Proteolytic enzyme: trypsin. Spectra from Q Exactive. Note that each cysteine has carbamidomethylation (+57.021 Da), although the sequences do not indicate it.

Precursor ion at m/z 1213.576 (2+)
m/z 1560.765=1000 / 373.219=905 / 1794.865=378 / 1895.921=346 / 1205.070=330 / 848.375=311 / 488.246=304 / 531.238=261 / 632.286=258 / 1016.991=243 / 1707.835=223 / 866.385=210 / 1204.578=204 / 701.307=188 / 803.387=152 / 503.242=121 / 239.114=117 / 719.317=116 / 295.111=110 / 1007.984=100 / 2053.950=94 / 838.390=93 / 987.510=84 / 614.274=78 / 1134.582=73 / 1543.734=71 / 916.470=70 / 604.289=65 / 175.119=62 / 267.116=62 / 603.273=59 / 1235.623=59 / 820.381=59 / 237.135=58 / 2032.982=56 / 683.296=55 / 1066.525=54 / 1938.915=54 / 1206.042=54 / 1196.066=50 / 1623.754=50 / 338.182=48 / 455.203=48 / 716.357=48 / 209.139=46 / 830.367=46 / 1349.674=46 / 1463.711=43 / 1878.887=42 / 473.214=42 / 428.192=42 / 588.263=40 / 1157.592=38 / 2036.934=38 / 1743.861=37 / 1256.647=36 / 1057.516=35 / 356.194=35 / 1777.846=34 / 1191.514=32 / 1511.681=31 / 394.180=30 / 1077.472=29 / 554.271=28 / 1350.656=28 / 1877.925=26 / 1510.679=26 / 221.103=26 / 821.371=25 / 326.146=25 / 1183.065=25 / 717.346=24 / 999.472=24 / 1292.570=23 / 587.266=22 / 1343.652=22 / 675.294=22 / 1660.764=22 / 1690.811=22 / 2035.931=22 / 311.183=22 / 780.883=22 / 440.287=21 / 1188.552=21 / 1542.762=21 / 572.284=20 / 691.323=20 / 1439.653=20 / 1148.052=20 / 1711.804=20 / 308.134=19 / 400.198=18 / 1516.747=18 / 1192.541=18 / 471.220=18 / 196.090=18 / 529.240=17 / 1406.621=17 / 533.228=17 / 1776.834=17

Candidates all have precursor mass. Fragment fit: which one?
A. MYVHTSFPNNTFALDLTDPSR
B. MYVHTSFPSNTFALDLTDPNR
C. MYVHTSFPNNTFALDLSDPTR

MYVHTSFPNNTFALDLSDPTR (C). Totals of matched b and y ions: 29 for A, 18 for B and 33 for C.

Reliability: 99%
Labelled peaks: 175.12 = y1+; 209.14 = int(VH-CO); 221.10 = int(HT-H2O); 237.14 = int(VH); 239.11 = int(HT); 267.12 = a2+; 295.11 = b2+; 308.13 = int(HTS-H2O); 326.15 = int(HTS); 338.18 = int(VHT); 356.19 = y3-NH3+; 373.22 = y3+; 394.18 = b3+; 400.20 = int(YVH); 471.22 = y4-NH3+; 473.21 = int(HTSF); 488.25 = y4+; 503.24 = a4+; 531.24 = b4+; 587.27 = b10-H2O++; 604.29 = a5+; 614.27 = b5-H2O+; 632.29 = b5+; 691.32 = a6+; 701.31 = b6-H2O+; 719.32 = b6+; 780.88 = y14++; 803.39 = y7+; 838.39 = a7+; 848.38 = b7-H2O+; 866.39 = b7+; 916.47 = y8+; 987.51 = y9+; 1007.98 = y18-H2O++; 1016.99 = y18++; 1057.52 = y19-H2O++; 1066.53 = y19++; 1077.47 = b9+; 1134.58 = y10+; 1148.05 = y20++; 1191.51 = b10+; 1204.58 = p-H2O++; 1205.07 = p-NH3++; 1235.62 = y11+; 1292.57 = b11+; 1349.67 = y12+; 1439.65 = b12+; 1463.71 = y13+; 1510.68 = b13+; 1511.68 = b13+ 13C; 1542.76 = y14-H2O+; 1543.73 = y14-NH3+; 1560.77 = y14+; 1623.75 = b14+; 1690.81 = y15-NH3+; 1707.84 = y15+; 1776.83 = y16-H2O+; 1777.85 = y16-NH3+; 1794.87 = y16+; 1878.89 = y17-NH3+; 1895.92 = y17+; 1938.92 = b17+; 2032.98 = y18+; 2035.93 = b18-H2O+; 2036.93 = b18-H2O+ 13C; 2053.95 = b18+